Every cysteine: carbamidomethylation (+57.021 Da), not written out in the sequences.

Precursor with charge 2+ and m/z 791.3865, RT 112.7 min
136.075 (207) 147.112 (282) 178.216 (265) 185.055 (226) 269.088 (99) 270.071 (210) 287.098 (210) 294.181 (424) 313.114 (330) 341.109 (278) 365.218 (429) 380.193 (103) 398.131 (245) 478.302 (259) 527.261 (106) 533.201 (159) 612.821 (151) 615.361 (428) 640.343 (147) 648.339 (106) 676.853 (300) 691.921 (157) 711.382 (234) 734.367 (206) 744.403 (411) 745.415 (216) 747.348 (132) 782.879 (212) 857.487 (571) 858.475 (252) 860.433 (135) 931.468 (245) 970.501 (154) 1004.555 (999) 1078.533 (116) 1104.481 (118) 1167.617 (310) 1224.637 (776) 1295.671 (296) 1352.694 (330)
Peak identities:
| m/z | ion |
|---|---|
| 147.112 | y1 |
| 294.181 | y2 |
| 365.218 | y3 |
| 478.302 | y4 |
| 615.361 | y5 |
| 744.403 | y6 |
| 857.487 | y7 |
| 1004.555 | y8 |
| 1167.617 | y9 |
| 1224.637 | y10 |
| 612.821 | y10^2+ |
| 1295.671 | y11 |
| 648.339 | y11^2+ |
| 1352.694 | y12 |
| 676.853 | y12^2+ |
| 734.367 | y13^2+ |
| 287.098 | b3 |
| 1104.481 | b10 |
| 269.088 | b3-H2O |
| 270.071 | b3-NH3 |
| 341.109 | b4-NH3 |
| 398.131 | b5-NH3 |
| 782.879 | precursor-NH3^2+ |
| 380.193 | int LEH |
| 527.261 | int FLEH |
| 136.075 | immonium Y |
First choice: NN(deam)GAGYFLEHLAFK
Match probability: 99%
Mods: deamidation on N2
Chemical formula: C74H104N18O21
Error: -2.5 ppm
Share of listed intensity explained: 74%
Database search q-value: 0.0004
Protein: Cytochrome b-c1 complex subunit 1, mitochondrial (UQCRC1, P31930)
Protein positions: 86-99
Taxon: Homo sapiens
Precursor neutral mass: 1580.758 Da

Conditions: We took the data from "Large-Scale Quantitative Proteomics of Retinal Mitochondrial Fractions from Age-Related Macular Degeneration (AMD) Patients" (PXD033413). Sample origin: Homo sapiens. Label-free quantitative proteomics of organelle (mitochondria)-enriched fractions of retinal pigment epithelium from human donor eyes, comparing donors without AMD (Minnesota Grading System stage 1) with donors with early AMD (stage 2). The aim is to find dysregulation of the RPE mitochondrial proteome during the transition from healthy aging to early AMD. The proteins underwent trypsin digestion. Acquisition was done on Orbitrap Fusion Lumos.